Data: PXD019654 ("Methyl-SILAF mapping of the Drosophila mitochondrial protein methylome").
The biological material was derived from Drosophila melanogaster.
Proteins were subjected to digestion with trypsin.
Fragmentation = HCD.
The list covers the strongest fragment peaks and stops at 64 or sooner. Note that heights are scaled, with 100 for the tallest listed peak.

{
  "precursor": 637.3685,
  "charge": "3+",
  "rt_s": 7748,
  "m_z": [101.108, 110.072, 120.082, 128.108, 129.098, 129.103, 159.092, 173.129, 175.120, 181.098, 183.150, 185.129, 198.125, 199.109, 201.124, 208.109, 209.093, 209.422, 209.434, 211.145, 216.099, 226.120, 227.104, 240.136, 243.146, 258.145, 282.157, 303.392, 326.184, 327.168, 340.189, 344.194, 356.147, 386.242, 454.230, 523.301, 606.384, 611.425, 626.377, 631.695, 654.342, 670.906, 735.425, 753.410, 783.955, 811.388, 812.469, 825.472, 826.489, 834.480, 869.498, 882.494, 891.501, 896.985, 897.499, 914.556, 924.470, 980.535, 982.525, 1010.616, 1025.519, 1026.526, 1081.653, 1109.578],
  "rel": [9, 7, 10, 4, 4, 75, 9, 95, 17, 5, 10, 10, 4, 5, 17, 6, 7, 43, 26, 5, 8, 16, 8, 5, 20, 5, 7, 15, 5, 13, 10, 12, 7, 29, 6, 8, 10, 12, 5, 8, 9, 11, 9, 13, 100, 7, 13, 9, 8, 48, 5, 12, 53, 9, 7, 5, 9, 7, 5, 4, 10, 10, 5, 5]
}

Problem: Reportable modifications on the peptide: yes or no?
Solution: No, there is none to report.

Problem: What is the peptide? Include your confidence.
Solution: KNTPEEIALATVQALRR
P(correct): 99%

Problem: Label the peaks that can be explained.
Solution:
101.11	a1
175.12	y1
226.12	b2-NH3
243.15	b2
326.18	b3-H2O
327.17	b3-NH3
344.19	b3
356.15	internal-PEE
606.38	y11++
626.38	y5-NH3
631.70	p-NH3+++
670.91	y12++
735.43	y13++
783.96	y14++
825.47	y15-H2O++
826.49	y7-NH3
834.48	y15++
882.49	y16-H2O++
891.50	y16++
914.56	y8
1010.62	y9-NH3
1081.65	y10-NH3
Looks chimeric with: SLGGWQRPEITPLENLVMHPAAK/4 at m/z 636.84, with b2 201.12, b3 258.15, y4 386.24, y5 523.30, y6 654.34, y7 753.41, y9 980.54, y10 1109.58